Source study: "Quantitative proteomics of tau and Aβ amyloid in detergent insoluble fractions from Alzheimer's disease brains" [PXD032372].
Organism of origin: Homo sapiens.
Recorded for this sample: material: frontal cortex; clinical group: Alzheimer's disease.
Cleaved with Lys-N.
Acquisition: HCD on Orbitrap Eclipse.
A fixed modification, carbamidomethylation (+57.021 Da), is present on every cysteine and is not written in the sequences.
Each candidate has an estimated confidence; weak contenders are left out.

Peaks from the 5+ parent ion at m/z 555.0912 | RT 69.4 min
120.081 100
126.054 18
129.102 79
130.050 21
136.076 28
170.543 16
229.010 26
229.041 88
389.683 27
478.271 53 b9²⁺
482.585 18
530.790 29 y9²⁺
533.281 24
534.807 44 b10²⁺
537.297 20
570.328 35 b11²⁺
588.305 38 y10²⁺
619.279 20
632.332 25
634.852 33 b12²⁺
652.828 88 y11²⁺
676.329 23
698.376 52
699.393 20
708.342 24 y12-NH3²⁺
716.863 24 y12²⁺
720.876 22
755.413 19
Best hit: KSLREAQAALAEAQEDLESERVART [90%]
Mods: none
Monoisotopic mass: 2770.4209 Da
Precursor error: -0.5 ppm
Cleavages seen: 8 of 24
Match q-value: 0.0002
Species: Homo sapiens
Measured neutral mass: 2770.420 Da
Order taken from the database: K1-A9, L17-T25